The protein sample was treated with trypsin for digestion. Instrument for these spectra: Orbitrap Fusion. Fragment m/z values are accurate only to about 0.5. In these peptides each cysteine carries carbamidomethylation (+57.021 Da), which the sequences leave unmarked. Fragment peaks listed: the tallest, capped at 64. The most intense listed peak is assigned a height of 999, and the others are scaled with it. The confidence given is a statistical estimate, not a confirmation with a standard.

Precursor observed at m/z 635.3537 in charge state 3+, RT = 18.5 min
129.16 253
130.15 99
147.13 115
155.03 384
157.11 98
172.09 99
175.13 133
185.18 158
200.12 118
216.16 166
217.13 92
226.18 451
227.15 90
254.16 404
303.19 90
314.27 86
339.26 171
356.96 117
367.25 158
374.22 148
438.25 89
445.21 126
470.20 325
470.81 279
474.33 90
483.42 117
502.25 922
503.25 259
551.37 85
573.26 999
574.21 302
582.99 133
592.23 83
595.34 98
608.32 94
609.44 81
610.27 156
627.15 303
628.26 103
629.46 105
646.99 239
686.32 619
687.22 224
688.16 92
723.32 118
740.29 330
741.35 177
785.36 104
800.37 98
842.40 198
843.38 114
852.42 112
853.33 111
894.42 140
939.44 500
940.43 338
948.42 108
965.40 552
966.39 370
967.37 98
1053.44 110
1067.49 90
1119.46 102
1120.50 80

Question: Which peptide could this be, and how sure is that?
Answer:
  KAQANNLPGAPGVIAGAAAGR (fairly confident)
  KPIDREQVESFTLTIK (doubtful)
More than one peptide fits the precursor and some of the fragments.

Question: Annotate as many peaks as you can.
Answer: 573.26: y7, 502.25: y6, 686.32: y8, 965.40: b10, 939.44: y11, 966.39: b10 isotope, 940.43: y11 isotope, 740.29: b7, 470.20: y11++, 627.15: b6, 574.21: y7 isotope, 503.25: y6 isotope, 687.22: y8 isotope, 842.40: y10, 741.35: b7 isotope, 610.27: b13++ or b6-NH3, 374.22: y4, 894.42: b9, 175.13: y1, 582.99: y14++, 445.21: y5, 723.32: b7-NH3, 200.12: b2 or b4++, 483.42: b10++, 843.38: y10 isotope, 629.46: precursor-H2O+++, 785.36: y9, 628.26: b6 isotope, 1119.46: b12, 172.09: a2, 1067.49: y13, 303.19: y3, 474.33: b10-H2O++, 314.27: b6++, 551.37: b12-H2O++, 1120.50: b12 isotope

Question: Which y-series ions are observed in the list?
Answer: y1, y3, y4, y5, y6, y7, y8, y9, y10, y11, y13 and y14.

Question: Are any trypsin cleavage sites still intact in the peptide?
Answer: The missed-cleavage count is 1, with no cut after K1.